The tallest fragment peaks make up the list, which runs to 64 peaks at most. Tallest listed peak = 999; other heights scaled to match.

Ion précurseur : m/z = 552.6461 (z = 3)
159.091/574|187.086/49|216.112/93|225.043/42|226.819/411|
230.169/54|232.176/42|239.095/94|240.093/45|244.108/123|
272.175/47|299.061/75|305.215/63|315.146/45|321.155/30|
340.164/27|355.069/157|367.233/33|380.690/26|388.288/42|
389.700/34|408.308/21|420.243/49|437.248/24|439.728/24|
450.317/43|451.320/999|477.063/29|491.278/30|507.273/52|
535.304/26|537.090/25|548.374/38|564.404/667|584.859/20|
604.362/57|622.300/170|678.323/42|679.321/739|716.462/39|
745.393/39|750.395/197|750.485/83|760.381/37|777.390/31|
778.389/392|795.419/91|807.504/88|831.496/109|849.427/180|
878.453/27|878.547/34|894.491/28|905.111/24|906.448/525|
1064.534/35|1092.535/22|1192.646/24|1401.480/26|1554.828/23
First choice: [TMTpro]-DSDGVAGWIK[TMTpro]
Confidence: confident, 99%
Alternative assignments: nothing close
Residues the ladder does not order: none
Annotated peaks:
159.091/574 (W immonium)|187.086/49 (none)|216.112/93 (internal GW-CO)|225.043/42 (none)|226.819/411 (none)|
230.169/54 (none)|232.176/42 (none)|239.095/94 (none)|240.093/45 (none)|244.108/123 (internal GW)|
272.175/47 (none)|299.061/75 (none)|305.215/63 (cleaved tag)|315.146/45 (internal AGW)|321.155/30 (none)|
340.164/27 (none)|355.069/157 (none)|367.233/33 (y3-NH3^2+)|380.690/26 (none)|388.288/42 (none)|
389.700/34 (none)|408.308/21 (none)|420.243/49 (b1)|437.248/24 (none)|439.728/24 (none)|
450.317/43 (none)|451.320/999 (y1)|477.063/29 (none)|491.278/30 (none)|507.273/52 (b2)|
535.304/26 (none)|537.090/25 (none)|548.374/38 (none)|564.404/667 (y2)|584.859/20 (none)|
604.362/57 (none)|622.300/170 (b3)|678.323/42 (none)|679.321/739 (b4)|716.462/39 (none)|
745.393/39 (none)|750.395/197 (a5)|750.485/83 (y3)|760.381/37 (b5-H2O)|777.390/31 (none)|
778.389/392 (b5)|795.419/91 (none)|807.504/88 (y4)|831.496/109 (none)|849.427/180 (b6)|
878.453/27 (a7)|878.547/34 (y5)|894.491/28 (none)|905.111/24 (none)|906.448/525 (b7)|
1064.534/35 (a8)|1092.535/22 (b8)|1192.646/24 (none)|1401.480/26 (none)|1554.828/23 (none)

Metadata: Protease: trypsin. What were the spectra measured on? Orbitrap Fusion Lumos.